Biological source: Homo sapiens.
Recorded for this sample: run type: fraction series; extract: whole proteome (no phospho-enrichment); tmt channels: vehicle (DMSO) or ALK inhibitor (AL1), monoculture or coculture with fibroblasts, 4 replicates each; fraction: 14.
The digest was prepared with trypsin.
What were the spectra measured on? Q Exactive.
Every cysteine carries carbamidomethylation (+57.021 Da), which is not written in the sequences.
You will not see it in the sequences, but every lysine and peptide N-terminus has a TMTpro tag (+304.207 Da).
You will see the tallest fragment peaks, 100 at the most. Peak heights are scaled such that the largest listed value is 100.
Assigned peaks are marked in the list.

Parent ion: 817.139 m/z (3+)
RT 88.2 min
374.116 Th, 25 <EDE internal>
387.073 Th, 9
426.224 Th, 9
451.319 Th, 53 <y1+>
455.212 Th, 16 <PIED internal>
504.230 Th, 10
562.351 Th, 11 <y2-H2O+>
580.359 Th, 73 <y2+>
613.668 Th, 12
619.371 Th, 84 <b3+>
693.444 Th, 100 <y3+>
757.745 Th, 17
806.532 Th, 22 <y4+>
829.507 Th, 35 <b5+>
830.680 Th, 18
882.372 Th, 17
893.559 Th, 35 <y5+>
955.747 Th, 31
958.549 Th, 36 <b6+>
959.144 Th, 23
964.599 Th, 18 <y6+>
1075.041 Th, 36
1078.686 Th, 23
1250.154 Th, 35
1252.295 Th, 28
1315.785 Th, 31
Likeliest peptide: SLNPIEDEAVIASLLEK (very strong)
Bonds covered: 9 of 16 | Protein: RNA cytosine C(5)-methyltransferase NSUN2 (NSUN2, Q08J23) | Protein positions: 322-338 | Protein's organism: Homo sapiens | Residues the ladder does not order: S1-N3, P4-I5, D7-I11